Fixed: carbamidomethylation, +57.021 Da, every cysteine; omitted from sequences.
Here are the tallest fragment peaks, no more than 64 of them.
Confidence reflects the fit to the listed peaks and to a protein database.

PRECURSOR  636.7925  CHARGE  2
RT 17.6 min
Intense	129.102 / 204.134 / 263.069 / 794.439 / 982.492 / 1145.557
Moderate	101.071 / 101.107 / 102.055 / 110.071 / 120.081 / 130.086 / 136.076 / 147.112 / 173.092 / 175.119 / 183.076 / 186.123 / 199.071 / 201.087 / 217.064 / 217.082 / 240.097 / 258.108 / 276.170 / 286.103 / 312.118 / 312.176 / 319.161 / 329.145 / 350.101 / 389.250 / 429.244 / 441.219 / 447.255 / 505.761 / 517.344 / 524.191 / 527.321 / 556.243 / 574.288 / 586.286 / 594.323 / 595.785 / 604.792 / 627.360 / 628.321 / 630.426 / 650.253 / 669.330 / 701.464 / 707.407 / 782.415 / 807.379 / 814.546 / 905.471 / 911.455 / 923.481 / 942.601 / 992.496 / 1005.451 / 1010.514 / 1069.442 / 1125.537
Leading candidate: M(ox)DSESLFKDGK
Estimated confidence: very strong
Mods: oxidation on M1; Explained intensity: 55%; Bond coverage: 10 of 10; Protein: Mannose-1-phosphate guanylyltransferase regulatory subunit alpha (GMPPA, Q96IJ6); Protein's organism: Homo sapiens; Observed mass: 1271.570 Da; Order taken from the database: none
Labelled peaks: 129.102 = y1-H2O | 204.134 = y2 | 263.069 = b2 | 794.439 = y7 | 147.112 = y1 | 1010.514 = y9 | 594.323 = y5 | 319.161 = y3 | 447.255 = y4 | 923.481 = y8 | 130.086 = y1-NH3 | 120.081 = imm F | 199.071 = b2-CH4SO | 604.792 = p-CH4SO++ | 707.407 = y6 | 1125.537 = y10 | 286.103 = b3-CH4SO | 102.055 = imm E | 350.101 = b3 | 505.761 = y9++ | 186.123 = y2-H2O | 905.471 = y8-H2O | 1005.451 = b9-CH4SO | 1069.442 = b9 | 992.496 = y9-H2O | 101.107 = imm K | 429.244 = y4-H2O

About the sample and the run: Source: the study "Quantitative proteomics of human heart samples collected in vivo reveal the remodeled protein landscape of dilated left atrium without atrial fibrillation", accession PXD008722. This one is from Homo sapiens. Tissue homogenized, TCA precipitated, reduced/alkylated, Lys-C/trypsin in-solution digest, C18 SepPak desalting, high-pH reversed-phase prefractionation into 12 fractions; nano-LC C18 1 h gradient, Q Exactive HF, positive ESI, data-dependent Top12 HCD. The sample: material: right atrium biopsy; clinical group: mitral valve regurgitation; fraction: 10. Cleaved with trypsin. Spectra were acquired by HCD fragmentation.